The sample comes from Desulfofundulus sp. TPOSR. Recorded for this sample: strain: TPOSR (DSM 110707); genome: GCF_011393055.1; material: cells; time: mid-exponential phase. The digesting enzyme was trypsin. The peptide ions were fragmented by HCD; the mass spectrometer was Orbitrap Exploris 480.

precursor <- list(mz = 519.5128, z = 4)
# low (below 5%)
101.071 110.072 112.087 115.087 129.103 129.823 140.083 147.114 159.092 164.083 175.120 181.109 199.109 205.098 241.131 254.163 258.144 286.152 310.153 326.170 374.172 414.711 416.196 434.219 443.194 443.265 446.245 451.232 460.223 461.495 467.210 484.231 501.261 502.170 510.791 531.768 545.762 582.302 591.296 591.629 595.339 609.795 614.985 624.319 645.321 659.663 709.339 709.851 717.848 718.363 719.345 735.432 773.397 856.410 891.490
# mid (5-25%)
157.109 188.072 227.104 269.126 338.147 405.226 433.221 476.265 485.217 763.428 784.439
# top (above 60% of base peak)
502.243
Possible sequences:
  VYRGENHPHQAQKPEVW, probability 0.90
Modifications: none
Molecular formula: C93H135N29O26
Precursor mass error: +4.2 ppm
Matched intensity: 15%
Protein match: Large ribosomal subunit protein uL13 (rplM, A0A1M6GB11)
Position in protein: 125-141
Fragment matches: 101.07 is Q immonium | 110.07 is H immonium | 112.09 is R-NH3 immonium | 159.09 is W immonium | 205.10 is y1 | 476.27 is b4 | 545.76 is b9++ | 591.30 is b15+++ | 591.63 is b15+++ 13C | 609.80 is b10++ | 624.32 is b16+++ | 645.32 is b11++ | 709.34 is b12++ | 719.35 is b6 | 773.40 is b13++ | 856.41 is b7